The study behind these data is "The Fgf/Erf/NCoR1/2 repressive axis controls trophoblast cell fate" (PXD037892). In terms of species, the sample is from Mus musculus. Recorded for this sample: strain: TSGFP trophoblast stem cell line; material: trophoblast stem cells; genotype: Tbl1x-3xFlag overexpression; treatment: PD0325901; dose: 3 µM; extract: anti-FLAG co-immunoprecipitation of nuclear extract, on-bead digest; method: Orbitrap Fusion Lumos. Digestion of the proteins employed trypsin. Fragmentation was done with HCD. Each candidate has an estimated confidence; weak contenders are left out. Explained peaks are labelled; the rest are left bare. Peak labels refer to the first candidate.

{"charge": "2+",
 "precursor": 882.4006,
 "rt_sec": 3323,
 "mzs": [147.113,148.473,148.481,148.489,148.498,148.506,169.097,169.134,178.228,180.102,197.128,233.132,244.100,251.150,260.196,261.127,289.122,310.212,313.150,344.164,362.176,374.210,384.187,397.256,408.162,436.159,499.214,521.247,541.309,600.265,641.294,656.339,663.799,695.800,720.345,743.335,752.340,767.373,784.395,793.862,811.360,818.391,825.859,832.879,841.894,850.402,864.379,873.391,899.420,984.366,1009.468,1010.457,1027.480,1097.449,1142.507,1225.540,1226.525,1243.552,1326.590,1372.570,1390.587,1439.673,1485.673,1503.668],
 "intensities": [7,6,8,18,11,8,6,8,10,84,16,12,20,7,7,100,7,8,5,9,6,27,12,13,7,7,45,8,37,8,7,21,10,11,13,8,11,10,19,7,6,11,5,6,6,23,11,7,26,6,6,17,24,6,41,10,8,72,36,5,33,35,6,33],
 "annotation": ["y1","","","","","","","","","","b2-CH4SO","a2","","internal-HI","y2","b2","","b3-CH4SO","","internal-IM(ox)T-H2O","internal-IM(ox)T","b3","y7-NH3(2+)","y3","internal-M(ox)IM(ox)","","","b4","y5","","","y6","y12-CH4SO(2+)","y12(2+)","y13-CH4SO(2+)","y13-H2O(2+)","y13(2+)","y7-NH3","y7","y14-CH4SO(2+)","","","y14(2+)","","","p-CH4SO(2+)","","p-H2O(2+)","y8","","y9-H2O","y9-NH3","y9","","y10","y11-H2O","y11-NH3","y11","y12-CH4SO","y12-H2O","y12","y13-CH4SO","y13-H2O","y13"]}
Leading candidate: IM(ox)IM(ox)TDQDQDGSHIK
Match probability: 99%
Could also be: nothing close
Molecular formula: C71H118N20O28S2
Theoretical neutral mass: 1762.7866 Da
Matched intensity: 72%
Cleavages seen: 13 of 14
Neutral mass: 1762.787 Da